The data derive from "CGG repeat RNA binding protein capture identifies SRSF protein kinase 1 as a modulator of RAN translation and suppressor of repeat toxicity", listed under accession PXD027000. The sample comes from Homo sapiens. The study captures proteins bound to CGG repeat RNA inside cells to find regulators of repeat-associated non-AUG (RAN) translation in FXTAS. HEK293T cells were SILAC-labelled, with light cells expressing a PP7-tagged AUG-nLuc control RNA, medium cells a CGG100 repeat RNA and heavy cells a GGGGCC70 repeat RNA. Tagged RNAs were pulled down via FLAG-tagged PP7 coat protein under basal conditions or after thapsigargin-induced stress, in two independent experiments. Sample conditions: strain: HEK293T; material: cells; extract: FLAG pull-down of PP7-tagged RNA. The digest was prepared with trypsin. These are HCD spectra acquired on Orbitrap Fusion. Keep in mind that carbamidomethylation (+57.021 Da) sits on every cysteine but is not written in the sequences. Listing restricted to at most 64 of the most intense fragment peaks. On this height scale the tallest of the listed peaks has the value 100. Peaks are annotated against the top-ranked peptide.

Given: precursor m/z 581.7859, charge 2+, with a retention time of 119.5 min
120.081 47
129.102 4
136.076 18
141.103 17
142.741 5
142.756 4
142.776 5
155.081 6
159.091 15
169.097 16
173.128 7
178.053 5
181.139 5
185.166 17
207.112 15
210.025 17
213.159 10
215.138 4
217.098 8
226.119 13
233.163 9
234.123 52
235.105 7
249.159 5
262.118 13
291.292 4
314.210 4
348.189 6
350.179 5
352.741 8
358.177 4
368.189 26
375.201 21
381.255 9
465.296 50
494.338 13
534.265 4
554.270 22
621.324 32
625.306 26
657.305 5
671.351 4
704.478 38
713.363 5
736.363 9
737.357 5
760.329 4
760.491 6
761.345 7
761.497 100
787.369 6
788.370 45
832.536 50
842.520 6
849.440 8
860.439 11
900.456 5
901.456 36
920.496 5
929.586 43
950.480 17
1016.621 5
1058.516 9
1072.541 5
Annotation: y3 +CGK[Label:2H(4)] at 368.19; y4 +W at 554.27; y5 +A at 625.31; y6 +Y at 788.37; y7 +L at 901.46; b2 +NF at 262.12; b3 +L at 375.20; y3-18 at 350.18; b3-17 at 358.18; a2 at 234.12; int. LYA at 348.19; imm. F at 120.08; imm. Y at 136.08; imm. W at 159.09
Best match: NFLYAWCGK[Label:2H(4)] 99%
Modified residues: a SILAC label on K9
Formula: C55H71[2H]4N13O13S
Theoretical neutral mass: 1161.5579 Da
Bond coverage: 5 of 8
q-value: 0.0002
Precursor neutral mass: 1161.557 Da